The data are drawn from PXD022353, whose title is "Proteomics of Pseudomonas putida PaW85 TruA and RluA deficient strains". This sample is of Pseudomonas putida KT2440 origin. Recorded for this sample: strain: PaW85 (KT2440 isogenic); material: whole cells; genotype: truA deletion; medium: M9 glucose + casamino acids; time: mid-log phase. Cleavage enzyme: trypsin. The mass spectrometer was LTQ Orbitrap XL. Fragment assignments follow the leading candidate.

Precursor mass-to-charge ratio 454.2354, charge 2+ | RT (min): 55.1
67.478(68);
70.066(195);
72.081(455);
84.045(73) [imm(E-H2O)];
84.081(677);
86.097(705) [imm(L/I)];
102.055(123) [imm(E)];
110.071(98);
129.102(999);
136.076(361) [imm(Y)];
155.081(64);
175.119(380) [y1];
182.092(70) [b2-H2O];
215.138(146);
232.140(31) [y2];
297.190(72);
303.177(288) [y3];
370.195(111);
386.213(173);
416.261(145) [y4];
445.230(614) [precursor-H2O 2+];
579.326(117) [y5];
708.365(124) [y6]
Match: QAEYLAGR
How sure: confident
Other candidates: none
Modifications: none | Elemental formula: C39H62N12O13 | Calculated monoisotopic mass: 906.4559 Da | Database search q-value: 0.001 | Protein match: Enterobactin synthase component D (PP_1183, Q88NM4)